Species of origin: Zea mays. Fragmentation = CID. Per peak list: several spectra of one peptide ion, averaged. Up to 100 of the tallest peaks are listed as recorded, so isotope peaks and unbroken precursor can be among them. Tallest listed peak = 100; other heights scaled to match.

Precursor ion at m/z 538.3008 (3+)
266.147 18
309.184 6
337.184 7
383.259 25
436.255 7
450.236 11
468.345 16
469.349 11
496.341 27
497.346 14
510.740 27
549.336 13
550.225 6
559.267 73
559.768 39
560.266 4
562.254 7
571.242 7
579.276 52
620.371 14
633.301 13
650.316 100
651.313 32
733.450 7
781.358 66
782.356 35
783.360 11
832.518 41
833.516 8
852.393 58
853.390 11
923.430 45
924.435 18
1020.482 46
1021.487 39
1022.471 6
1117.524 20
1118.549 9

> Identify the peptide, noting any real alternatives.
VLLGLPPAAMAEFQR
ID confidence: almost certain

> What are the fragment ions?
  266.15 PPA internal
  337.18 PPAA internal
  383.26 b4
  450.24 y3
  468.35 a5
  496.34 b5
  497.35 b5+i
  510.74 y9(2+)
  559.27 y10(2+)
  559.77 y10(2+)+i
  560.27 y10(2+)+2i
  562.25 y4-NH3
  571.24 PAAMAE internal
  579.28 y4
  633.30 y5-NH3
  650.32 y5
  651.31 y5+i
  781.36 y6
  782.36 y6+i
  783.36 y6+2i
  832.52 b9
  833.52 b9+i
  852.39 y7
  853.39 y7+i
  923.43 y8
  924.44 y8+i
  1020.48 y9
  1021.49 y9+i
  1117.52 y10